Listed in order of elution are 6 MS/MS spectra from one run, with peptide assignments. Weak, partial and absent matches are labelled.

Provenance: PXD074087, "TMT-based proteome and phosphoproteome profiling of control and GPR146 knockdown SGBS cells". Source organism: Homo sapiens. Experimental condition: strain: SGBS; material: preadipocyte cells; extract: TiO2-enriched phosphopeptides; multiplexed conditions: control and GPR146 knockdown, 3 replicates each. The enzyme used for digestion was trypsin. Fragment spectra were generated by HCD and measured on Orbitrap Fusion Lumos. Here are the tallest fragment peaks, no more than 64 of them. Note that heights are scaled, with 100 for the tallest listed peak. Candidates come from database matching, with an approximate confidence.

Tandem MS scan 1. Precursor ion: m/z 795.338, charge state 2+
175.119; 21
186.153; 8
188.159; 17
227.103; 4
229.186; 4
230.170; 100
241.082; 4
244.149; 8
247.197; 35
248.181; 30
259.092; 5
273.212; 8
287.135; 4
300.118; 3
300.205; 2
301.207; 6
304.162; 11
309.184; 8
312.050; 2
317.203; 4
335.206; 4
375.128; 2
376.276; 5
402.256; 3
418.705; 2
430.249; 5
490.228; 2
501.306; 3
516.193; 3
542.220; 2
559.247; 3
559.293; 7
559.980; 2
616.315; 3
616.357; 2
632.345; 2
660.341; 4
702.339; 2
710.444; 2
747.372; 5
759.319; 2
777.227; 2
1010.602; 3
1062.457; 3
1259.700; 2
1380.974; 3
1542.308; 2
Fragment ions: 175.119 y1 | 304.162 y2 | 490.228 y4 | 516.193 y8^2 | 301.207 b1 | 430.249 b2 | 559.293 b3 | 660.341 b4 | 747.372 b5 | 287.135 y2-17 | 559.247 y5-98 | 1062.457 y9-98 | 273.212 a1 | 402.256 a2 | 632.345 a4 | 230.170 intact tag
Best match: [TMT6plex]-AEETSWS[Phospho]GEER (firm, 98%)
Peptide ends: one end was not made by the enzyme | Residues whose order the peaks leave open: W6-S7, G8-E9

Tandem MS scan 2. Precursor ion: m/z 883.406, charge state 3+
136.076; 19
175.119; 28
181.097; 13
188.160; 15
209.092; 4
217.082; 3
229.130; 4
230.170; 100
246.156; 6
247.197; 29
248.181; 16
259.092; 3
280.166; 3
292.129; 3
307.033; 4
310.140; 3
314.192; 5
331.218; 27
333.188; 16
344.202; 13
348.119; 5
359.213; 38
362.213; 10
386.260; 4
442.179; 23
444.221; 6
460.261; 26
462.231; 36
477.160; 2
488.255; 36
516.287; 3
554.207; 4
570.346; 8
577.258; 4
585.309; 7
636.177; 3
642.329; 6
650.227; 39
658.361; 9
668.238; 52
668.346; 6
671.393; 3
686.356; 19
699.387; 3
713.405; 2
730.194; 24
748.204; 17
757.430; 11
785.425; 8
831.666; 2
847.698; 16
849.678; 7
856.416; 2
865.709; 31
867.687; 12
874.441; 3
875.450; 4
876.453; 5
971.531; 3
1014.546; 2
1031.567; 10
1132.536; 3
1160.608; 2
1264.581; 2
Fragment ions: 175.119 y1 | 246.156 y2 | 333.188 y3 | 462.231 y4 | 577.258 y5 | 1031.567 y7 | 516.287 y7^2 | 1160.608 y8 | 359.213 b1 | 488.255 b2 | 585.309 b3 | 686.356 b4 | 785.425 b5 | 229.130 y2-17 | 444.221 y4-18 | 1014.546 y7-17 | 668.346 b4-18 | 1132.536 b8-98 | 331.218 a1 | 460.261 a2 | 658.361 a4 | 757.430 a5 | 570.346 int PK[TMT6plex]D | 699.387 int EPK[TMT6plex]D | 713.405 int EEPK[TMT6plex] | 136.076 immonium Y | 230.170 intact tag
Best match: [TMT6plex]-EEPTVYS[Phospho]DEEEPK[TMT6plex]DESAR (good, 85%); or [TMT6plex]-EEPTVY[Phospho]SDEEEPK[TMT6plex]DESAR (speculative, 15%)
Peptide ends: one end was not made by the enzyme | Residues whose order the peaks leave open: Y6-E10, P12-K13

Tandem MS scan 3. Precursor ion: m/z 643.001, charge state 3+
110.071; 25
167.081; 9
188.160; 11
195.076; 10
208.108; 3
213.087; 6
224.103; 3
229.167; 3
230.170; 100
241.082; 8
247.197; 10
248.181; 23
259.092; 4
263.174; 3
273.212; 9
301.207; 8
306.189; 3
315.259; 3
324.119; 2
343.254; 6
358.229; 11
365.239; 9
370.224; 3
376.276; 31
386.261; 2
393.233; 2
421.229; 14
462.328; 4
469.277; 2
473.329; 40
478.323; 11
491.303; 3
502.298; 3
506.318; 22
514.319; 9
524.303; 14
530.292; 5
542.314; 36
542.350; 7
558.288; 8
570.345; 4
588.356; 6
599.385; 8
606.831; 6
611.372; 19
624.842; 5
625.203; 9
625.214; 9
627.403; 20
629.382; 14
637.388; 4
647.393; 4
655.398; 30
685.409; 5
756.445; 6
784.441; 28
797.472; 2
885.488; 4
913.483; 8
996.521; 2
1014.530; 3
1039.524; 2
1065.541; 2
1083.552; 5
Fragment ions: 376.276 y1 | 473.329 y2 | 301.207 b1 | 358.229 b2 | 542.314 b4 | 655.398 b5 | 784.441 b6 | 913.483 b7 | 1014.530 b8 | 542.350 y3-98 | 629.382 y4-98 | 524.303 b4-18 | 637.388 b5-18 | 996.521 b8-18 | 1083.552 b9-18 | 273.212 a1 | 514.319 a4 | 627.403 a5 | 756.445 a6 | 885.488 a7 | 230.170 intact tag
Best match: [TMT6plex]-AGPSLEETSVSS[Phospho]PK[TMT6plex] (fair, 65%); or [TMT6plex]-AGPSLEETS[Phospho]VSSPK[TMT6plex] (speculative, 25%)

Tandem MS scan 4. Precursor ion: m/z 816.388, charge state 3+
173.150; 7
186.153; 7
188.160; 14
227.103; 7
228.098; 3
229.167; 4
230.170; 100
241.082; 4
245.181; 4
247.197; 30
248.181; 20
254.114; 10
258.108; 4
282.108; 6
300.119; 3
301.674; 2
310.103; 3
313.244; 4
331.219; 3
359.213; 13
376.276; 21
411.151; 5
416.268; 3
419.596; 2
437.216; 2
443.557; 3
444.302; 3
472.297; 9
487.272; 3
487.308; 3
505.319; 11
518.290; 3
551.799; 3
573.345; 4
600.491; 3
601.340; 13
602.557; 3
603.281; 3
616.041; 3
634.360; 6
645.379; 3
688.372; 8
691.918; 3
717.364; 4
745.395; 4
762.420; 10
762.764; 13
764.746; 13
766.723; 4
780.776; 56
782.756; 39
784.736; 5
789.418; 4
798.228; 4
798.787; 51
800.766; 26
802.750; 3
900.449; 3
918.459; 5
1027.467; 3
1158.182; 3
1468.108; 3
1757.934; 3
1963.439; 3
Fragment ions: 376.276 y1 | 505.319 y2 | 634.360 y3 | 762.420 y4 | 359.213 b1 | 472.297 b2 | 601.340 b3 | 688.372 b4 | 918.459 b6 | 487.308 y2-18 | 745.395 y4-17 | 900.449 b6-18 | 331.219 a1 | 444.302 a2 | 573.345 a3 | 230.170 intact tag
Best match: [TMT6plex]-EIESETTS[Phospho]EEQIQEEK[TMT6plex] (fair, 65%); or [TMT6plex]-EIESETT[Phospho]SEEQIQEEK[TMT6plex] (speculative, 30%)

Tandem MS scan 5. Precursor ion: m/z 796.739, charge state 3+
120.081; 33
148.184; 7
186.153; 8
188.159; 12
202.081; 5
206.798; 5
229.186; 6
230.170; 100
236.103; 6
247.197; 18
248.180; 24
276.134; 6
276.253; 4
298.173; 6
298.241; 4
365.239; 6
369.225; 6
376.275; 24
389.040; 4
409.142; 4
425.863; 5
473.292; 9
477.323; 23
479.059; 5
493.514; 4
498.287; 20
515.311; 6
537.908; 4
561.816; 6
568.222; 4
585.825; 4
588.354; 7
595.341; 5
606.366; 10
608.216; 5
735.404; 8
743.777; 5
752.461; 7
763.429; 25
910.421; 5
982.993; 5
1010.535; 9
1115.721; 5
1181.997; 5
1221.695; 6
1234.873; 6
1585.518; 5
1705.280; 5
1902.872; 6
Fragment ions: 376.275 y1 | 477.323 y2 | 606.366 y3 | 735.404 y4 | 1010.535 y6 | 515.311 b2 | 588.354 y3-18 | 498.287 b2-17 | 595.341 b3-17 | 298.173 b3-17^2 | 763.429 b5-17 | 120.081 immonium F | 230.170 intact tag
Best match: [TMT6plex]-ERPPAPS[Phospho]SFVFQEETK[TMT6plex] as its M+1 isotope (tentative, 45%); or [TMT6plex]-ERPPAPSS[Phospho]FVFQEETK[TMT6plex] as its M+1 isotope (tentative, 40%)

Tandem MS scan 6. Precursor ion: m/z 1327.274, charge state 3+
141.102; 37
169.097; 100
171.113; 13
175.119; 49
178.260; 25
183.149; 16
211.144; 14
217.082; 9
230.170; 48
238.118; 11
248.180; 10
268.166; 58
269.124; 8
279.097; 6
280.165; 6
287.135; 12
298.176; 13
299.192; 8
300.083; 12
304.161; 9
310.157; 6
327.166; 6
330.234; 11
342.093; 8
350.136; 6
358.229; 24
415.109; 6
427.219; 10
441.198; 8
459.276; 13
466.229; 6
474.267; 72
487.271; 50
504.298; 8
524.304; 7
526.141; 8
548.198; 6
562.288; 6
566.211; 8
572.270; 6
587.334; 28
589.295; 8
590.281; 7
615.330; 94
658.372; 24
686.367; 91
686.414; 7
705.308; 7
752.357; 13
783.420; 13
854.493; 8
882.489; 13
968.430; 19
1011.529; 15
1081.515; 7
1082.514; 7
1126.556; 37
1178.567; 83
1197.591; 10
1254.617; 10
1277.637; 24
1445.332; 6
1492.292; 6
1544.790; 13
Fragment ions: 175.119 y1 | 304.161 y2 | 474.267 y4 | 589.295 y5 | 752.357 y6 | 968.430 y8 | 1081.515 y9 | 1178.567 y10 | 1277.637 y11 | 1544.790 y14 | 358.229 b1 | 487.271 b2 | 615.330 b3 | 686.367 b4 | 783.420 b5 | 882.489 b6 | 1011.529 b7 | 1126.556 b8 | 1197.591 b9 | 1254.617 b10 | 287.135 y2-17 | 572.270 y5-17 | 330.234 a1 | 459.276 a2 | 587.334 a3 | 658.372 a4 | 854.493 a6 | 141.102 int AP-28 | 169.097 int AP | 171.113 int AV | 183.149 int PL-28 | 211.144 int PL | 217.082 int SE | 268.166 int APV | 279.097 int YD | 280.165 int PLS-18 | 298.176 int PLS | 327.166 int AGPT | 350.136 int YDA | 427.219 int PLSE | 441.198 int PVED | 590.281 int PLSEY | 705.308 int PLSEYD | 230.170 intact tag | 1082.514 y9 13C
Best match: [TMT6plex]-QEQAPVEDAGPTGANEDDS[Phospho]DVPAVVPLSEYDAVER as its M+1 isotope (tentative, 50%); or [TMT6plex]-QEQAPVEDAGPT[Phospho]GANEDDSDVPAVVPLSEYDAVER as its M+1 isotope (tentative, 45%)